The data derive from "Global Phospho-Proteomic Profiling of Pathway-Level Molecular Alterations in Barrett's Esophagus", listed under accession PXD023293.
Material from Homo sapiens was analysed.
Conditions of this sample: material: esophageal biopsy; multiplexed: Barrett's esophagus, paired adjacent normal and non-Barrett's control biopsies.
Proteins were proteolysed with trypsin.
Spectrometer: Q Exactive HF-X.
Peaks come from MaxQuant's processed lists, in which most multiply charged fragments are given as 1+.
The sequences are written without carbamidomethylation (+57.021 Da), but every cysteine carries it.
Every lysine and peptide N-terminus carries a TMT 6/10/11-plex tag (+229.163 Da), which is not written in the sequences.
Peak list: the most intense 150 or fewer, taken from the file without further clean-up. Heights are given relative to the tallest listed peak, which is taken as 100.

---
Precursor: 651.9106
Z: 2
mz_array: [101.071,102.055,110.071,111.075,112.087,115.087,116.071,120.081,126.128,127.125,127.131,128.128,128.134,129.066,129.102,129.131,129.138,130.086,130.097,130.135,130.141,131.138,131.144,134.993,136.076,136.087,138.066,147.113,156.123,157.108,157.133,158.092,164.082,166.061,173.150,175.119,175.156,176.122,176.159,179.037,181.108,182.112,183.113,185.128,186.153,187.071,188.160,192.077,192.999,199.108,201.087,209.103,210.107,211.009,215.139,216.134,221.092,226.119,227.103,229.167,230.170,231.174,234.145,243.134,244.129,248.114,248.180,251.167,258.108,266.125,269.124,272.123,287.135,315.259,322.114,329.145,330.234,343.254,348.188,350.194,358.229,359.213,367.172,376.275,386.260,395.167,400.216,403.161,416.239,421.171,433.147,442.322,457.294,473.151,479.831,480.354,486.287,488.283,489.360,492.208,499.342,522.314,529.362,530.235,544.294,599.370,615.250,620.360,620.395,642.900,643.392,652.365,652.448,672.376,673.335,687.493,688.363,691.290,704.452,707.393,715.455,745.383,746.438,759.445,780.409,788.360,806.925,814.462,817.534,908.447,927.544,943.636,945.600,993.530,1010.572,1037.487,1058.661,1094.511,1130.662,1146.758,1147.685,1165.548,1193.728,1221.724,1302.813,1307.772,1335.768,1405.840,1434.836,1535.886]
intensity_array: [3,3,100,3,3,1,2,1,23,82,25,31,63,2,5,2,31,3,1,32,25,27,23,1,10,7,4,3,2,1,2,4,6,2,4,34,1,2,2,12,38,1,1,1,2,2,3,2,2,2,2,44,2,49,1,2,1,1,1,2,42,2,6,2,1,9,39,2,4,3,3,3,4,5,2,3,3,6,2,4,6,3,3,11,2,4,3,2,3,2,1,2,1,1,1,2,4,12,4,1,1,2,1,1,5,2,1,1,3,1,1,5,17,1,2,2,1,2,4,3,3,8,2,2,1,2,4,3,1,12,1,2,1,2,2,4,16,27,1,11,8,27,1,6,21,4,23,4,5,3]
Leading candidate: QQLQSIK (80%) / LQQTNLK (10%)
Observed mass: 1301.807 Da
Assignments for the leading candidate: imm Q (101.071) | tag reporter (126.128) | tag reporter (127.125) | tag reporter (127.131) | tag reporter (128.128) | tag reporter (128.134) | tag reporter (129.131) | tag reporter (129.138) | tag reporter (130.135) | tag reporter (130.141) | tag reporter (131.138) | tag reporter (131.144) | tag ion (230.170) | tag ion isotope (231.174) | a1 (330.234) | b1 (358.229) | y1 (376.275) | b2 (486.287) | y2 (489.360) | b3 (599.370) | precursor-H2O++ (642.900) | precursor-NH3++ (643.392) | y4 (704.452) | b5 (814.462) | y5 (817.534) | b6 (927.544) | y6 (945.600) | precursor (1302.813)